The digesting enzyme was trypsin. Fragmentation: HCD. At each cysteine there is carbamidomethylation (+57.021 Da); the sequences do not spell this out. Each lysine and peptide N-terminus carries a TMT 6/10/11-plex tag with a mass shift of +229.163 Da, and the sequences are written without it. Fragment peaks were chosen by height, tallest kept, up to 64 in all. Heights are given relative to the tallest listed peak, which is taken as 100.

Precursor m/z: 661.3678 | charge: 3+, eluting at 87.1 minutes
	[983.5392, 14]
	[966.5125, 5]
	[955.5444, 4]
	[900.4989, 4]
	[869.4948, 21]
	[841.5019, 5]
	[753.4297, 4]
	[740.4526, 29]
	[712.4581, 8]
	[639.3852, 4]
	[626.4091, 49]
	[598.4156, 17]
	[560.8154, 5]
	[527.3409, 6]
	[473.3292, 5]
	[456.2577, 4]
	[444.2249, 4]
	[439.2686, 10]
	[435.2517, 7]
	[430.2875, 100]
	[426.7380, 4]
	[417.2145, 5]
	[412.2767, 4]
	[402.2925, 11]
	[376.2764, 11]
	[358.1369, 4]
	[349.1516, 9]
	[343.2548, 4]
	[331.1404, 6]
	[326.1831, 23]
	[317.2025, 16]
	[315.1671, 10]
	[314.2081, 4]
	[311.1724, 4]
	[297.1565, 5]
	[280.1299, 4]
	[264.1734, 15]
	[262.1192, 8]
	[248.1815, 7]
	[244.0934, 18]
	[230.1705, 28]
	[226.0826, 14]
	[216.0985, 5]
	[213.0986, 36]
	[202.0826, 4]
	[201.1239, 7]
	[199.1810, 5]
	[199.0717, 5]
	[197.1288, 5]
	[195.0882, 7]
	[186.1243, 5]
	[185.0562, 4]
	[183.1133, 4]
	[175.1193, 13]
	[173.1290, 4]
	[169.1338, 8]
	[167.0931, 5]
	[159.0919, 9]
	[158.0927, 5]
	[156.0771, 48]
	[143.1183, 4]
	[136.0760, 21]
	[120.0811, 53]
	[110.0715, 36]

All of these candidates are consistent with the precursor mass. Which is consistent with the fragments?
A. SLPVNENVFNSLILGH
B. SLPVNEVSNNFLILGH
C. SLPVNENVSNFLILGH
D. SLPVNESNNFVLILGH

SLPVNENVFNSLILGH, listed as A. Matched b and y ions stand at 14 for A, 10 for B, 12 for C and 10 for D.

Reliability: 0.99
Peak assignments: 156.0771 [y(1)]; 213.0986 [y(2)]; 326.1831 [y(3)]; 439.2686 [y(4)]; 639.3852 [y(6)]; 753.4297 [y(7)]; 900.4989 [y(8)]; 317.2025 [b(1)]; 430.2875 [b(2)]; 527.3409 [b(3)]; 626.4091 [b(4)]; 740.4526 [b(5)]; 869.4948 [b(6)]; 983.5392 [b(7)]; 195.0882 [y(2)-H2O]; 412.2767 [b(2)-H2O]; 966.5125 [b(7)-NH3]; 402.2925 [a(2)]; 598.4156 [a(4)]; 712.4581 [a(5)]; 841.5019 [a(6)]; 955.5444 [a(7)]; 169.1338 [internal PV-CO]; 173.1290 [internal SL-CO]; 183.1133 [internal SL-H2O]; 197.1288 [internal PV]; 201.1239 [internal SL]; 202.0826 [internal NS]; 216.0985 [internal NE-CO]; 226.0826 [internal NE-H2O]; 244.0934 [internal NE]; 262.1192 [internal FN]; 297.1565 [internal NSL-H2O]; 311.1724 [internal PVN]; 314.2081 [internal SLI]; 315.1671 [internal NSL]; 331.1404 [internal FNS-H2O]; 349.1516 [internal FNS]; 358.1369 [internal NEN]; 110.0715 [immonium H]; 120.0811 [immonium F]; 230.1705 [intact tag]